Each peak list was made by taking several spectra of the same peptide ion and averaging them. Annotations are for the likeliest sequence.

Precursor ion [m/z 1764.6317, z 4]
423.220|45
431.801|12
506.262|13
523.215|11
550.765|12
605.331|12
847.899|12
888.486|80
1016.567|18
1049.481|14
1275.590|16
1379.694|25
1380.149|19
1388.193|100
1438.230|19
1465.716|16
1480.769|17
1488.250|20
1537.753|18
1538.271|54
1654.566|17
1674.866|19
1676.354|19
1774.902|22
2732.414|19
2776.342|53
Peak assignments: y11 3+ at 423.220, internal QTYI at 506.262, b4 at 523.215, y8 at 888.486, y9 at 1016.567, y25-NH3 2+ at 1379.694, y25 2+ at 1388.193, y41 3+ at 1465.716, y13 at 1480.769, y27 2+ at 1488.250, y28 2+ at 1537.753, y28 2+ M+1 at 1538.271
Candidate peptides:
1) DYFPEPVTVSWNSGALTSGVHTFPAVLQSSGLYSLSSVVTVPSSSLGTQTYIC[Carbamidomethyl]NVNHKPSNTKVDK | about even

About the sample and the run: Fragmentation type: HCD.